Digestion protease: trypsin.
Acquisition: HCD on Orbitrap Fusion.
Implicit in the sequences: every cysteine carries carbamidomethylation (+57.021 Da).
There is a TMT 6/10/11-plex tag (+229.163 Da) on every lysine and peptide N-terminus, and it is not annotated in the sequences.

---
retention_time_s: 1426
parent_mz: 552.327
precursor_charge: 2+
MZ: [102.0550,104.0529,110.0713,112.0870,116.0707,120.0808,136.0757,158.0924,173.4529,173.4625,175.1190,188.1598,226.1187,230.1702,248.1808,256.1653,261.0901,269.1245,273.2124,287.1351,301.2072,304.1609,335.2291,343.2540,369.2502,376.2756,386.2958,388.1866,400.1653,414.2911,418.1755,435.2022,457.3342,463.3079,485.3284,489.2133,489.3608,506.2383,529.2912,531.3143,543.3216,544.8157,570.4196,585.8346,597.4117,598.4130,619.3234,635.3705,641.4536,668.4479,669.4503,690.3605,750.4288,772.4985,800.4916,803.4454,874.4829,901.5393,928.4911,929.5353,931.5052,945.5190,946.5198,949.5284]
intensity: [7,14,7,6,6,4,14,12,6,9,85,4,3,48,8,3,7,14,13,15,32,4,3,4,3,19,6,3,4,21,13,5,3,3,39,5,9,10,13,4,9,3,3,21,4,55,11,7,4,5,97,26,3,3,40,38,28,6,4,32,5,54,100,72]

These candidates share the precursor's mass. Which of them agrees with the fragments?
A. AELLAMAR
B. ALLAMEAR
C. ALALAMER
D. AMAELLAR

C.

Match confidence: 99%
Peak identities: 102.0550 = immonium E, 104.0529 = immonium M, 112.0870 = immonium R-NH3, 158.0924 = y1-NH3, 175.1190 = y1, 230.1702 = whole tag, 256.1653 = int(ALA), 261.0901 = int(ME), 273.2124 = a1, 287.1351 = y2-NH3, 301.2072 = b1, 304.1609 = y2, 369.2502 = int(LALA), 386.2958 = a2, 414.2911 = b2, 418.1755 = y3-NH3, 435.2022 = y3, 457.3342 = a3, 485.3284 = b3, 489.2133 = y4-NH3, 506.2383 = y4, 543.3216 = prec-H2O²⁺, 570.4196 = a4, 598.4130 = b4, 619.3234 = y5, 641.4536 = a5, 669.4503 = b5, 690.3605 = y6, 772.4985 = a6, 800.4916 = b6, 803.4454 = y7, 901.5393 = a7, 929.5353 = b7